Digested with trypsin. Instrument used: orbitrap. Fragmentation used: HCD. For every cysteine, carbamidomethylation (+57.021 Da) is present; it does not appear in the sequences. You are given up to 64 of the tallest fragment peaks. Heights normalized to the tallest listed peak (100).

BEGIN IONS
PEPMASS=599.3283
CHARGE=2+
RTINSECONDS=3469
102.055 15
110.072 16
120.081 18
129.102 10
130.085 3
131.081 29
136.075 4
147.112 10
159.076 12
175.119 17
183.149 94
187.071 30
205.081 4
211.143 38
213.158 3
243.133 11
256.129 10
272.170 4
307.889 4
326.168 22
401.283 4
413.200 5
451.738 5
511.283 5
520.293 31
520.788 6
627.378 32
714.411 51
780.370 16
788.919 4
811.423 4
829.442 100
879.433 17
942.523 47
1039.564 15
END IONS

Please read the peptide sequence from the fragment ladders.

Given a precursor m/z of 599.3283 and a charge of 2+, the neutral mass equals 1196.642 Da.

y series | from C-terminus | start H2O + H+ (19.018):
y1 175.119: +156.101 = R
y3 401.283: +226.164 = a mass that would fit L/I + L/I
y5 627.378: +226.095 = a gap (could be E + P, in either order)
y6 714.411: +87.033 = S
y7 829.442: +115.031 = D
y8 942.523: +113.081 = L/I
y9 1039.564: +97.041 = P
The whole peptide (MH+) lies 158.09 above the last y ion, matching a gap (could be A + S, or G + T, in either order)

Here is the b series, read from the N-terminus and starting from a proton (1.007):
b2 159.076: +158.069 = a gap (could be A + S, or G + T, in either order)
b3 256.129: +97.053 = P

The steps fix [gap 158.069]PLDS[gap 226.095][gap 226.164]R, where a mass stands for residues that they leave open. Mass does not tell L from I, so L stands for either.

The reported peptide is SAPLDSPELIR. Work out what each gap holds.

158.069 Da is SA, whose residues add up to 158.069.
226.095 Da is PE, whose residues add up to 226.095.
226.164 Da is LI, whose residues add up to 226.168.
Whole peptide: calculated 1196.640 Da, measured 1196.642.

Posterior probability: 99%
Annotated peaks:
imm E: 102.055
a2: 131.081
b2: 159.076
y1: 175.119
int PL-CO: 183.149
int PL: 211.143
int EL: 243.133
b3: 256.129
int PLD: 326.168
y3: 401.283
int PLDS: 413.200
y9-H2O^2: 511.283
y9^2: 520.293
y5: 627.378
y6: 714.411
y7-H2O: 811.423
y7: 829.442
y8: 942.523
y9: 1039.564